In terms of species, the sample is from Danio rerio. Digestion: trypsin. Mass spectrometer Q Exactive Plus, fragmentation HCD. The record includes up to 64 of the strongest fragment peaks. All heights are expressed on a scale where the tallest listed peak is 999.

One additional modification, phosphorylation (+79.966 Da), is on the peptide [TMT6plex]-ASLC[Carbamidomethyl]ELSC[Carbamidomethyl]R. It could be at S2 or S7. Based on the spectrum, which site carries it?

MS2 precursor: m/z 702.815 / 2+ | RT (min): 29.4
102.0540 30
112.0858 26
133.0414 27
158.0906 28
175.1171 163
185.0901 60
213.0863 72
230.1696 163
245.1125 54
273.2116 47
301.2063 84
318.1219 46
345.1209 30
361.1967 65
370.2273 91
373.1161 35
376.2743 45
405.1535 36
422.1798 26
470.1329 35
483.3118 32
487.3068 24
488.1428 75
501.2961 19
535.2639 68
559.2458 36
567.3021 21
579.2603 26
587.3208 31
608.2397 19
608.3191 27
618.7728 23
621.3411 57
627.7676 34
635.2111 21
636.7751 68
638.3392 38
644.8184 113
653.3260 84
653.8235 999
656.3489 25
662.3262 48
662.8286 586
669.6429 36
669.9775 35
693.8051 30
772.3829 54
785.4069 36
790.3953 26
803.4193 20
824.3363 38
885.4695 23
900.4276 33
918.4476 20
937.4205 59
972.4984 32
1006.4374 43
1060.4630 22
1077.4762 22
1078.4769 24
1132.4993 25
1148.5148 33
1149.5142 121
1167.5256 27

Assigned site S2: [TMT6plex]-AS[Phospho]LC[Carbamidomethyl]ELSC[Carbamidomethyl]R. Placement on S2 fits y4+ at 535.2639, y6+ at 824.3363 and y7+ at 937.4205; placement on S7 does not.

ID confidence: high, 99%
Ion assignments: 102.0540 [immonium E] | 112.0858 [immonium R-NH3] | 133.0414 [immonium C(cam)] | 158.0906 [y1-NH3+] | 175.1171 [y1+] | 230.1696 [cleaved tag] | 273.2116 [a1+] | 301.2063 [b1+] | 318.1219 [y2-NH3+] | 370.2273 [b2-H3PO4+] | 405.1535 [y3-NH3+] | 422.1798 [y3+] | 483.3118 [b3-H3PO4+] | 535.2639 [y4+] | 653.8235 [p-H3PO4++] | 693.8051 [p-H2O++] | 772.3829 [b5-H3PO4+] | 824.3363 [y6+] | 885.4695 [b6-H3PO4+] | 937.4205 [y7+] | 972.4984 [b7-H3PO4+] | 1006.4374 [y8-H3PO4+]